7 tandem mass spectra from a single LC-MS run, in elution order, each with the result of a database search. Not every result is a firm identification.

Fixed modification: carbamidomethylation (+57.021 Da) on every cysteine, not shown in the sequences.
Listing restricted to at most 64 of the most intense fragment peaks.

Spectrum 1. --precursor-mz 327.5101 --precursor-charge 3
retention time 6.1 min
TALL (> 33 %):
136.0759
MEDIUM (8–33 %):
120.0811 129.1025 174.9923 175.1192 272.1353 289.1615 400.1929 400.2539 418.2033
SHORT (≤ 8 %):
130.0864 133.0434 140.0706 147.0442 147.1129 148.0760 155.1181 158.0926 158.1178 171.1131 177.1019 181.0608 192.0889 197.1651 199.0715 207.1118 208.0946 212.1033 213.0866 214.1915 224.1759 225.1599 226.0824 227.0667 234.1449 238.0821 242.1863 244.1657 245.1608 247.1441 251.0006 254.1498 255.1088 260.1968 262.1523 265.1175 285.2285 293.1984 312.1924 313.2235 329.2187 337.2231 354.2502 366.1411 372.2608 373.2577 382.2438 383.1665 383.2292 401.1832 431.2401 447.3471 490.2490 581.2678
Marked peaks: 136.0759 is Y immonium; 158.0926 is y1-NH3; 175.1192 is y1; 214.1915 is a2; 224.1759 is b2-H2O; 225.1599 is b2-NH3; 242.1863 is b2; 272.1353 is y2-NH3; 289.1615 is y2; 312.1924 is b3-NH3; 329.2187 is b3; 372.2608 is a4; 382.2438 is b4-H2O; 383.2292 is b4-NH3; 400.1929 is y3-H2O; 400.2539 is b4; 418.2033 is y3; 581.2678 is y4
Ranking:
#1 KLSAYENR: very high, 99%

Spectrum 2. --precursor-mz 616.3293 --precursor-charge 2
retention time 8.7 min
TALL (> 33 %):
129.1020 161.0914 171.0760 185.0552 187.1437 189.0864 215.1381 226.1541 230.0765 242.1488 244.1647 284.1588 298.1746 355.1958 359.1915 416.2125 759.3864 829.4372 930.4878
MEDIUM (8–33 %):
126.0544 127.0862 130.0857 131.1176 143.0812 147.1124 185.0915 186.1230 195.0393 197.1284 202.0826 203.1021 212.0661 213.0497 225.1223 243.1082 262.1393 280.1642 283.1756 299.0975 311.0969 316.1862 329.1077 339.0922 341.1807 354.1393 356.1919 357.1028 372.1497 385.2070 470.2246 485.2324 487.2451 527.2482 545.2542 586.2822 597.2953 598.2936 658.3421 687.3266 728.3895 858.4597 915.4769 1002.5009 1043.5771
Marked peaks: 129.1020 is y1-H2O; 130.0857 is y1-NH3; 147.1124 is y1; 161.0914 is a2; 171.0760 is b2-H2O; 189.0864 is b2; 226.1541 is y2-H2O; 244.1647 is y2; 284.1588 is b3-H2O; 298.1746 is internal TIT-H2O; 316.1862 is internal TIT; 355.1958 is y3-NH3; 372.1497 is internal QN(deam)Q; 385.2070 is b4-H2O; 470.2246 is y4-NH3; 485.2324 is internal LQN(deam)Q; 487.2451 is y4; 728.3895 is y6; 829.4372 is y7; 930.4878 is y8; 1043.5771 is y9
Ranking:
#1 STITTLQN(deam)QPK: moderate, 75%
#2 STITTLQNQ(deam)PK: very low, 25%

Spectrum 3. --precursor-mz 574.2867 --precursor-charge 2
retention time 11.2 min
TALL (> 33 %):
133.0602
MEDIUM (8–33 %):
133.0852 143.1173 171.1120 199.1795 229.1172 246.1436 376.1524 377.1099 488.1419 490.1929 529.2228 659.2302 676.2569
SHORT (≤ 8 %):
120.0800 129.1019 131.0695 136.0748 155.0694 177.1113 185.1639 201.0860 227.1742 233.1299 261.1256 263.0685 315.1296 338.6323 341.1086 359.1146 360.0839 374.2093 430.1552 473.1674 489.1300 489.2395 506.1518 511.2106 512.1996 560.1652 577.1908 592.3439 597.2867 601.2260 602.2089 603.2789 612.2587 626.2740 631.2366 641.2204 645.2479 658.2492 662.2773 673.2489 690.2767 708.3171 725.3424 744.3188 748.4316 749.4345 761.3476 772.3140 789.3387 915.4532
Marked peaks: 133.0602 is y1; 143.1173 is a2; 171.1120 is b2; 199.1795 is internal LL-CO; 201.0860 is internal AE; 227.1742 is internal LL; 229.1172 is y2-NH3; 233.1299 is internal M(ox)L-CO; 246.1436 is y2; 261.1256 is internal M(ox)L; 263.0685 is internal DM(ox); 315.1296 is internal AEN; 374.2093 is internal M(ox)LL; 376.1524 is internal DM(ox)L; 377.1099 is internal NDM(ox); 430.1552 is internal AEND; 490.1929 is internal NDM(ox)L; 506.1518 is internal ENDM(ox); 511.2106 is b5-H2O; 512.1996 is b5-NH3; 529.2228 is b5; 612.2587 is b6-CH4SO; 658.2492 is b6-H2O; 659.2302 is b6-NH3; 676.2569 is b6; 725.3424 is b7-CH4SO; 761.3476 is a7; 772.3140 is b7-NH3; 789.3387 is b7
Ranking:
#1 VAENDM(ox)LLIN: very high, 99%

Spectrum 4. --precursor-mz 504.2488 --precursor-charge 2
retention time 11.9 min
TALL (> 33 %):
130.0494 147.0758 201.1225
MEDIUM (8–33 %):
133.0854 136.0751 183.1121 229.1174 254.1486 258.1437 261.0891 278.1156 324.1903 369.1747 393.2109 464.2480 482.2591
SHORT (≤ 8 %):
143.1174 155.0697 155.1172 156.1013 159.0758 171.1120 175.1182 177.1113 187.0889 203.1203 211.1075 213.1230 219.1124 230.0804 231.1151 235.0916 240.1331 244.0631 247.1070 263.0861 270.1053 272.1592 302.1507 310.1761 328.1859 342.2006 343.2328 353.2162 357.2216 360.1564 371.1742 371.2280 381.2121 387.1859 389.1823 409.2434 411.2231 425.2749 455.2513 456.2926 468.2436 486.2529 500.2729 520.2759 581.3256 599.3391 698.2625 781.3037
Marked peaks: 130.0494 is y1-NH3; 143.1174 is internal AV-CO; 147.0758 is y1; 159.0758 is internal SA; 171.1120 is internal AV; 201.1225 is a2; 203.1203 is internal VM-CO; 211.1075 is b2-H2O; 229.1174 is b2; 231.1151 is internal VM; 235.0916 is internal MM-CO; 240.1331 is internal SAV-H2O; 254.1486 is internal LSA-H2O; 258.1437 is internal SAV; 261.0891 is y2-NH3; 263.0861 is internal MM; 272.1592 is internal LSA; 278.1156 is y2; 302.1507 is internal AVM; 324.1903 is b3-H2O; 342.2006 is b3; 371.2280 is internal VLSA; 389.1823 is internal SAVM; 411.2231 is b4-H2O; 482.2591 is b5-H2O; 500.2729 is b5; 581.3256 is b6-H2O; 599.3391 is b6
Ranking:
#1 EVLSAVMMQ: very high, 99%

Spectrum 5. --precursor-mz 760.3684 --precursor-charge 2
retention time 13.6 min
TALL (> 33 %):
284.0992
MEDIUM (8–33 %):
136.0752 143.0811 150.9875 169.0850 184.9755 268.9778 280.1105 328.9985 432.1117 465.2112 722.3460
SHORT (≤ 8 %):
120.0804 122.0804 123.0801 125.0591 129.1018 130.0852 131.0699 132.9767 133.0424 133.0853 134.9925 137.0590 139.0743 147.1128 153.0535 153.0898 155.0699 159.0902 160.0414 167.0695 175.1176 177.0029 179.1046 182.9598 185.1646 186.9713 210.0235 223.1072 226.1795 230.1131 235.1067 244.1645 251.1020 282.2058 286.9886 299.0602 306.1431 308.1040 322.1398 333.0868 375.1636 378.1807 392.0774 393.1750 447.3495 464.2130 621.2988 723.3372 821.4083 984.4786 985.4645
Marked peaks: 129.1018 is y1-H2O; 130.0852 is y1-NH3; 133.0424 is C(cam) immonium; 136.0752 is Y immonium; 143.0811 is b2; 147.1128 is y1; 230.1131 is b3; 306.1431 is internal YAA; 322.1398 is internal ASY; 375.1636 is b4-H2O; 378.1807 is y3; 393.1750 is b4; 464.2130 is b5; 465.2112 is y4; 621.2988 is y6; 722.3460 is y7; 821.4083 is y8; 984.4786 is y9
Ranking:
#1 AASYAAYVTGVSCAK with an M+1 precursor: very high, 99%

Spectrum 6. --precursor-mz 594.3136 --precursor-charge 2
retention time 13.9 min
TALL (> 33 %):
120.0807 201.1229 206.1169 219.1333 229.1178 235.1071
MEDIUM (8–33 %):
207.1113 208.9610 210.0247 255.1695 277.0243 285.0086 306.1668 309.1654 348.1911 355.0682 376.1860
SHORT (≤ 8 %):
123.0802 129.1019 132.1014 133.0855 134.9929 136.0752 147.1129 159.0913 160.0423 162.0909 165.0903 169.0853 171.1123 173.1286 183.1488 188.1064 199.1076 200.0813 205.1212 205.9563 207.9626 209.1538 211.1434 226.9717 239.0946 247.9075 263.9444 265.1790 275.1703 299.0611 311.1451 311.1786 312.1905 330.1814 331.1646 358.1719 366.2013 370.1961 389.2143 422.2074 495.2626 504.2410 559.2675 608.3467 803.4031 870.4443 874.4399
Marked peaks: 129.1019 is y1-H2O; 147.1129 is y1; 159.0913 is W immonium; 171.1123 is a2; 199.1076 is b2; 275.1703 is y3; 309.1654 is y6++; 312.1905 is b3; 389.2143 is y4; 504.2410 is y5; 803.4031 is y7; 874.4399 is y8
Ranking:
#1 TPLAWIDNAGK with an M+2 precursor: high, 85%
#2 something unlisted: very low, 15%

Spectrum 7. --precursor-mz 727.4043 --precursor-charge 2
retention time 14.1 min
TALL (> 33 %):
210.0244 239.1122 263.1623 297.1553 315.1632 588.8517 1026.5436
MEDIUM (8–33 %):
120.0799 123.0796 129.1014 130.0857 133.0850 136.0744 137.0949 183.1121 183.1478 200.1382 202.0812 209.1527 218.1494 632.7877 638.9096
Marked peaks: 129.1014 is y1-H2O; 130.0857 is y1-NH3; 183.1121 is b2-H2O; 200.1382 is y2-H2O; 218.1494 is y2; 297.1553 is b3-H2O; 315.1632 is b3; 1026.5436 is y10
Ranking:
#1 LSNLPNAEGNLIAK: low, 60%
#2 something unlisted: low, 40%

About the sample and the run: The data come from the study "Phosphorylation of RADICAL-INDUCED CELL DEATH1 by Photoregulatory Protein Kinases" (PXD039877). The sample material stems from Arabidopsis thaliana. The peptides result from digestion with trypsin. Instrument: Q Exactive HF, HCD.